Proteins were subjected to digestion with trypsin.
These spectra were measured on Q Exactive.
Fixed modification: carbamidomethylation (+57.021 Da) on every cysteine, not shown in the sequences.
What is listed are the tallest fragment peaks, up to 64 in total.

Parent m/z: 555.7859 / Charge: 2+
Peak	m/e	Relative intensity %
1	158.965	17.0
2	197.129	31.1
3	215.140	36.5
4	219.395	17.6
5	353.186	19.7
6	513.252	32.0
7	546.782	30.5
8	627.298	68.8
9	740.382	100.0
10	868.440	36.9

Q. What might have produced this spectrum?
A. EIQLNHSNR (very high, 99%)

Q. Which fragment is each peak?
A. a2 = 215.140, b3-H2O = 353.186, y4 = 513.252, p-H2O++ = 546.782, y5 = 627.298, y6 = 740.382, y7 = 868.440

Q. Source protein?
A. Myosin-2 (Myh2, G3UW82), residues 1633 to 1641; the same sequence is also encoded elsewhere (other genes: 1).

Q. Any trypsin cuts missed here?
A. Zero.

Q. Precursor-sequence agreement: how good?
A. Theoretical m/z 555.7862; mass error -0.5 ppm.

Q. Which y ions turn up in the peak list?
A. y4, y5, y6 and y7.